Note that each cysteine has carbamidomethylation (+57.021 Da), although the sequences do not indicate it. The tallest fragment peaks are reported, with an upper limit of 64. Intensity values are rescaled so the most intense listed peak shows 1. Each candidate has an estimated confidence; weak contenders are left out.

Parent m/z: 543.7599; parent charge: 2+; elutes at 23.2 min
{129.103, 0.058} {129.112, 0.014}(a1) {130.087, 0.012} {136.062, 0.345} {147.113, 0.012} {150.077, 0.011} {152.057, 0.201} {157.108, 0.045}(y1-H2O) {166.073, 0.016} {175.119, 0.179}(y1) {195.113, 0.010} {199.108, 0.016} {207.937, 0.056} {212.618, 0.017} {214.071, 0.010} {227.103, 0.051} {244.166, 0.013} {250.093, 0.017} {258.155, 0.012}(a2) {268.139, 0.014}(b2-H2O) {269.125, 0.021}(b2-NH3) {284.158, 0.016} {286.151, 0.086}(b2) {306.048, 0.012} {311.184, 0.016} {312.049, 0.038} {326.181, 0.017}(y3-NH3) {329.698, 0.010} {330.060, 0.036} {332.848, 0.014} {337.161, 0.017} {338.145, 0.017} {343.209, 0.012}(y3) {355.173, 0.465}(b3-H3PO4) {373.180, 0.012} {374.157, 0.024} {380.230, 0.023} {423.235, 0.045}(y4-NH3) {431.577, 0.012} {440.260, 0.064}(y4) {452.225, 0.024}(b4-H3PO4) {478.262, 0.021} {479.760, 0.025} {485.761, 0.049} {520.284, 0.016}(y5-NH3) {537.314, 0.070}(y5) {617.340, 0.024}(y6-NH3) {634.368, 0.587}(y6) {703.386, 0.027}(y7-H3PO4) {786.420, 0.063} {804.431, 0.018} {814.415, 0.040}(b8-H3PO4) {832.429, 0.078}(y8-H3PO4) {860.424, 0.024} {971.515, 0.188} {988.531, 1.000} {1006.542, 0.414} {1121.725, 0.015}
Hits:
  RES[Phospho]PPPPAR [firm, 99%]
Mods: phosphorylation on S3
Molecular formula: C43H72N15O16P
Taxon: Mus musculus

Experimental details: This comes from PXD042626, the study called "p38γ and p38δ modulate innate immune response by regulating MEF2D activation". Taxon: Mus musculus. The study asks which substrates the alternative p38 kinases p38γ and p38δ phosphorylate in LPS-stimulated macrophages, using mice expressing kinase-inactive p38γ and lacking p38δ (KIKO), double knockout mice and wild type. Peritoneal macrophages, unstimulated or LPS-stimulated, were compared by phosphoproteomics in triplicate. Peritoneal macrophage lysate (0.5 mg) reduced with TCEP, alkylated with chloroacetamide, trypsin digested; TiO2 phosphopeptide enrichment, HLB desalting; nano reversed-phase LC 240-min gradient, Q Exactive, top-12 data-dependent HCD; PEAKS search. The proteins had been digested by trypsin. Analysis was carried out on Q Exactive HF.